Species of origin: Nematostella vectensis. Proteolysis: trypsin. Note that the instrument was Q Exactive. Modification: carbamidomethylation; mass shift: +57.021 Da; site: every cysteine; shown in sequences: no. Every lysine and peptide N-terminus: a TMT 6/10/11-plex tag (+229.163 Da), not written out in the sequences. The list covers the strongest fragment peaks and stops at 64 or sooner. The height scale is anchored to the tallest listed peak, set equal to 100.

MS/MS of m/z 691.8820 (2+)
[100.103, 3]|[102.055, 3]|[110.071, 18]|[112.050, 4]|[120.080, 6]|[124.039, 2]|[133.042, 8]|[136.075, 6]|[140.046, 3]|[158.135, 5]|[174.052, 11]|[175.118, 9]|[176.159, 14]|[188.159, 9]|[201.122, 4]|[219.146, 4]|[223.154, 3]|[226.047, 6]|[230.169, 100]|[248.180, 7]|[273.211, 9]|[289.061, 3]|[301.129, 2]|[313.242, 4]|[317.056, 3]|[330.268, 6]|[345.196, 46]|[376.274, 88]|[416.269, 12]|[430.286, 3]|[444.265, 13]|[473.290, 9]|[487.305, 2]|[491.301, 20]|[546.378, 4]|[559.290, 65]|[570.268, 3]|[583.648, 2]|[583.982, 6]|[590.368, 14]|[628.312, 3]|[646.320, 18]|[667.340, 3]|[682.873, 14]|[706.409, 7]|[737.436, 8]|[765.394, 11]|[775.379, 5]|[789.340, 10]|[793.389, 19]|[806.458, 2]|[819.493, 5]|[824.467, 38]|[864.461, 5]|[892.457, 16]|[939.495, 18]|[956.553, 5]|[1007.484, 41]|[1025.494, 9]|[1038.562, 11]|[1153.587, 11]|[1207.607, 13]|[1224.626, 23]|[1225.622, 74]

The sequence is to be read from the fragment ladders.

The precursor has m/z 691.8820 and charge 2+, which gives a neutral mass of 1381.749 Da.

y series, C-terminal end first, starting from the mass of water plus a proton (19.018):
y1 376.274: +357.256 = K(+229.16)
y2 491.301: +115.027 = D
y3 590.368: +99.067 = V
y4 737.436: +147.068 = F
y5 824.467: +87.031 = S
y6 939.495: +115.028 = D
y7 1038.562: +99.067 = V
Subtract the last y ion from the whole peptide (MH+): 344.19 = D with the terminal +229.16

Starting from a proton (1.007), the b series reads from the N-terminus:
b1 345.196: +344.189 = D with the terminal +229.16
b2 444.265: +99.069 = V
b3 559.290: +115.025 = D
b4 646.320: +87.030 = S
b5 793.389: +147.069 = F
b6 892.457: +99.068 = V
b7 1007.484: +115.027 = D
From: last b ion; to: whole peptide (MH+ - H2O); difference: 357.26 = K(+229.16)

Peptide: DVDSFVDK | calculated mass: 1381.749 Da.

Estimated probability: 0.99
Identified fragments: 230.169 = intact tag | 376.274 = y1 | 559.290 = b3 | 345.196 = b1 | 1007.484 = b7 | 824.467 = y5 | 491.301 = y2 | 793.389 = b5 | 646.320 = b4 | 939.495 = y6 | 892.457 = b6 | 682.873 = p-H2O++ | 590.368 = y3 | 444.265 = b2 | 416.269 = a2 | 1038.562 = y7 | 765.394 = a5 | 473.290 = y2-H2O | 737.436 = y4 | 120.080 = immonium F | 775.379 = b5-H2O | 864.461 = a6 | 628.312 = b4-H2O | 806.458 = y5-H2O